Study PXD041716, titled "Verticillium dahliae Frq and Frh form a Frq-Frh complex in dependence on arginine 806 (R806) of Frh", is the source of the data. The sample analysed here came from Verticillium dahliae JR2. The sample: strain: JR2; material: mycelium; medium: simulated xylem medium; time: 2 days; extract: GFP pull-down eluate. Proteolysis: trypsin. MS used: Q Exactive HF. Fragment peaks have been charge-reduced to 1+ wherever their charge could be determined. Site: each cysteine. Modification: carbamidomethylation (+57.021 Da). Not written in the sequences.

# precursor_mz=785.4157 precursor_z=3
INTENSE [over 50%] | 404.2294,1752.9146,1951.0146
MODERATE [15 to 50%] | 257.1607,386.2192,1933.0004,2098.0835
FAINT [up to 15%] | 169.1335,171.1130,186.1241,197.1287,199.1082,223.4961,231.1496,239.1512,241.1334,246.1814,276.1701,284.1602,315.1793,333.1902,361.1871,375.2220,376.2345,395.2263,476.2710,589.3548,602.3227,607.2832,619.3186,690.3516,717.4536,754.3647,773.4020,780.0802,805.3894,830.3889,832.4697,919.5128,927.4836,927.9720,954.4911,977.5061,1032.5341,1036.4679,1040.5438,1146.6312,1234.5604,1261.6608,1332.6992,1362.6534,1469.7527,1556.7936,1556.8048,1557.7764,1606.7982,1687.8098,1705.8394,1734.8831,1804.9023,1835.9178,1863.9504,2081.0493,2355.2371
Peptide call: AGKFPTPVSHADNLSDKITEVK [0.99]
Calculated monoisotopic mass: 2353.2278 Da; Precursor error: -1.1 ppm; Matched intensity: 82%; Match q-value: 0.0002; Species: Verticillium dahliae; Precursor neutral mass: 2353.225 Da
Assigned peaks: 1951.01 -> y(18)+, 404.23 -> b(4)+, 1752.91 -> y(16)+, 2098.08 -> y(19)+, 257.16 -> b(3)+, 386.22 -> b(4)-H2O+, 1933.00 -> y(18)-H2O+, 186.12 -> internal-GK, 1556.79 -> y(14)+, 1469.75 -> y(13)+, 476.27 -> y(4)+, 246.18 -> y(2)+, 376.23 -> a(4)+, 927.48 -> y(17)++, 717.45 -> y(6)+, 919.51 -> y(8)+, 1146.63 -> y(10)+, 1332.70 -> y(12)+, 1261.66 -> y(11)+, 2081.05 -> y(19)-NH3+, 199.11 -> internal-PT, 619.32 -> internal-PTPVSH, 589.35 -> y(5)+, 395.23 -> internal-PTPV, 333.19 -> internal-GKF, 375.22 -> y(3)+, 171.11 -> internal-PT-CO, 197.13 -> internal-PV, 169.13 -> internal-PV-CO, 284.16 -> internal-PVS, 1040.54 -> y(19)-H2O++, 276.17 -> internal-KF, 239.15 -> b(3)-H2O+, 607.28 -> internal-PVSHAD, 832.47 -> y(7)+